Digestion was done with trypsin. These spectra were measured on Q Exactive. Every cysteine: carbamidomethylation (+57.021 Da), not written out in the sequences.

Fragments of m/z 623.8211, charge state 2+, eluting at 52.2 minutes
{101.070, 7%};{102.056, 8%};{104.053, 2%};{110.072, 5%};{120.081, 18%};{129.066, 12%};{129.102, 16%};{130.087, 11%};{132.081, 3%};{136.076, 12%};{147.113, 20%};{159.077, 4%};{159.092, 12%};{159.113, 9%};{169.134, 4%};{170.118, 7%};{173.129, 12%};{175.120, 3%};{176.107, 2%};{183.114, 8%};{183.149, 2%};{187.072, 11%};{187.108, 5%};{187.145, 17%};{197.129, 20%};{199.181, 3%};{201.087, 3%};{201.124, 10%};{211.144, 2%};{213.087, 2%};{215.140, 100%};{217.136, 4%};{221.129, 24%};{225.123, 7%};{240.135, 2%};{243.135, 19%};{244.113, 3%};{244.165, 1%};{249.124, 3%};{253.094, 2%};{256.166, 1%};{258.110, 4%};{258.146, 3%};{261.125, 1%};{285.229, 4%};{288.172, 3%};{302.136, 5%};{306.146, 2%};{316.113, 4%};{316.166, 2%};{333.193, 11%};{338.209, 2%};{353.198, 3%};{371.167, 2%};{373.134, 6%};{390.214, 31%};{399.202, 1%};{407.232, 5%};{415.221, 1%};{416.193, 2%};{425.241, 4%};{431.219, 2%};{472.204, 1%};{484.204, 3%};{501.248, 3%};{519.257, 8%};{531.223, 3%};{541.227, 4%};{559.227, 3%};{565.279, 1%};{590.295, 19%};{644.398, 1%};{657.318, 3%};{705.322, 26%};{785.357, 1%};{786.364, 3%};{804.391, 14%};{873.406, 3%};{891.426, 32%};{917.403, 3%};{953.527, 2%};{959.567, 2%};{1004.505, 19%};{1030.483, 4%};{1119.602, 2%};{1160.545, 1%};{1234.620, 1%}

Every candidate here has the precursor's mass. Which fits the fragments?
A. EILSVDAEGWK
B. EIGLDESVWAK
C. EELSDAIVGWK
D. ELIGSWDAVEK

Choose A, EILSVDAEGWK. b and y ions with a match: 10 for A, 4 for B, 3 for C and 4 for D.

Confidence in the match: 99%
Peak identities: 102.056 -> a1; 129.102 -> y1-H2O; 130.087 -> y1-NH3; 147.113 -> y1; 159.077 -> DA-CO internal; 159.092 -> imm W; 159.113 -> SV-CO internal; 173.129 -> LS-CO internal; 183.114 -> LS-H2O internal; 187.072 -> DA internal; 187.108 -> SV internal; 201.087 -> AE internal; 201.124 -> LS internal; 215.140 -> a2; 225.123 -> b2-H2O; 243.135 -> b2; 258.110 -> AEG internal; 302.136 -> SVD internal; 316.113 -> DAE internal; 316.166 -> y2-NH3; 333.193 -> y2; 338.209 -> b3-H2O; 373.134 -> DAEG internal; 390.214 -> y3; 415.221 -> LSVD internal; 425.241 -> b4-H2O; 501.248 -> y4-H2O; 519.257 -> y4; 590.295 -> y5; 705.322 -> y6; 804.391 -> y7; 873.406 -> y8-H2O; 891.426 -> y8; 1004.505 -> y9
Likely interfering peptide: TFGAGEADCGLRPLFEK/3 at m/z 623.31, with 249.124 -> b2; 306.146 -> b3; 959.567 -> y8; 1119.602 -> y9; 1234.620 -> y10